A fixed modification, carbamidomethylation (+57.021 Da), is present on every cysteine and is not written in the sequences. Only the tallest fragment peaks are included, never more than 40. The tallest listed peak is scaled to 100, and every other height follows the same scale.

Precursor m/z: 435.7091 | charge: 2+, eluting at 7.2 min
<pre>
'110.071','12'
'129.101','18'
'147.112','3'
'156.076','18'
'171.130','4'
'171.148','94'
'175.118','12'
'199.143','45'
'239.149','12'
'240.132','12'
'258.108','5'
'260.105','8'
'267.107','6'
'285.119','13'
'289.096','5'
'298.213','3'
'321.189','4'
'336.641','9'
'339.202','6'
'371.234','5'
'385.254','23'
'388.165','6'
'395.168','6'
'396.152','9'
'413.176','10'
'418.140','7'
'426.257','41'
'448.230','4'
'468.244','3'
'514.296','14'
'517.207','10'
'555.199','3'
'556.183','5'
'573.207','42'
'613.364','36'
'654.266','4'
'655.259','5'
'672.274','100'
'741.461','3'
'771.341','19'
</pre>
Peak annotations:
y1 +H	156.076
y2 +E	285.119
y3 +Q	413.176
y4 +C	573.207
y5 +V	672.274
y5 2+	336.641
y6 +V	771.341
b2 +VV	199.143
b3 +V	298.213
y2-H2O	267.107
y3-H2O	395.168
y3-NH3	396.152
y4-H2O	555.199
y4-NH3	556.183
y5-H2O	654.266
a2	171.148
internal QE	258.108
internal VC	260.105
internal CQ	289.096
internal VCQ	388.165
internal CQE	418.140
internal VCQE	517.207
imm H	110.071
Ranking:
1. VVVCQEH [near certain, 99%]
Formula: C36H59N11O12S
Share of listed intensity explained: 68%
Cleavages seen: 6 of 6
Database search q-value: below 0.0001
Protein's organism: Homo sapiens
Cleavage: one end was not made by the enzyme
Stretches of unproven order: none

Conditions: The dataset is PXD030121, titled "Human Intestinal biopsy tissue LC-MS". The sample originates from Homo sapiens. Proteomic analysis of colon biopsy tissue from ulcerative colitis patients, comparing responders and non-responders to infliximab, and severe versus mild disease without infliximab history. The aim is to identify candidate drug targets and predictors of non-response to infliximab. The sample: material: colon biopsy tissue; clinical group: severe ulcerative colitis; treatment: none (no infliximab history). Digestion of the proteins employed trypsin. How were the spectra acquired? On Orbitrap Exploris 480, using HCD.